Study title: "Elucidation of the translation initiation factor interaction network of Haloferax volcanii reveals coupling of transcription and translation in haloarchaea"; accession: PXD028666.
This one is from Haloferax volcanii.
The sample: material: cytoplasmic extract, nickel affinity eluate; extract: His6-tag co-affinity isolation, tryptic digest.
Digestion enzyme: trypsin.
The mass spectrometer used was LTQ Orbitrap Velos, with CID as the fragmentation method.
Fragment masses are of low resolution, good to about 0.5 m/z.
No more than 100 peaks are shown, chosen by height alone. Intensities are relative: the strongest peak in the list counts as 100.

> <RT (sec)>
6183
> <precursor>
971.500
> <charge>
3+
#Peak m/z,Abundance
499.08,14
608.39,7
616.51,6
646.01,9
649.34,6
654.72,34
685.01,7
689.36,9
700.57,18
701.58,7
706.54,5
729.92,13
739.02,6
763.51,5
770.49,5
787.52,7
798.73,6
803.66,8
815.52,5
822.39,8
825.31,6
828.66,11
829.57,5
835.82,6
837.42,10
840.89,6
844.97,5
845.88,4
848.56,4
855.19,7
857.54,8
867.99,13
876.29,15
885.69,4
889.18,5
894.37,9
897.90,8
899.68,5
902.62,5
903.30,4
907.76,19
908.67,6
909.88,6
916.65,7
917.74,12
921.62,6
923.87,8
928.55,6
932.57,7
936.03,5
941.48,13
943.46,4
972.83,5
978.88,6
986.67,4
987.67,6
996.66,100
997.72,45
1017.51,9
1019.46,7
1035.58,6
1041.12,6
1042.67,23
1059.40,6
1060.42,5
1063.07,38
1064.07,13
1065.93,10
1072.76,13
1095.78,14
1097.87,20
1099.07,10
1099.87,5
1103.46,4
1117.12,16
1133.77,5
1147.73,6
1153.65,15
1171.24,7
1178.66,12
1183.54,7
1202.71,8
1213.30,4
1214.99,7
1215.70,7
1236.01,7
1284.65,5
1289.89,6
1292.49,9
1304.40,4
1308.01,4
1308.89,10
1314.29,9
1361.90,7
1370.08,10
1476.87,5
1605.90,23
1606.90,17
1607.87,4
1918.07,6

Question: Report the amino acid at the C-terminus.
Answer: R (arginine).

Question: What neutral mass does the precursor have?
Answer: The value is 2911.478 Da, the product of (m/z − 1.00728) and 3.

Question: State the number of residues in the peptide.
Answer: It has 26 residues.

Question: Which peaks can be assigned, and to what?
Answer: 499.08 (y9^2+), 654.72 (y12^2+), 700.57 (y6), 701.58 (y6 iso1), 729.92 (b13-18^2+), 739.02 (b13^2+), 803.66 (b14^2+), 828.66 (y7), 829.57 (y7 iso1), 907.76 (y16^2+), 986.67 (b9), 996.66 (y9), 997.72 (y9 iso1), 1097.87 (y10), 1171.24 (y21^2+), 1289.89 (y12-18), 1292.49 (y23^2+), 1308.01 (y12), 1361.90 (b12), 1370.08 (b25^2+), 1476.87 (b13), 1605.90 (b14), 1606.90 (b14 iso1)

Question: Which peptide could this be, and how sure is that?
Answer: TIDEIRNGSIDFDEPLTPAQGQNIIR, 99%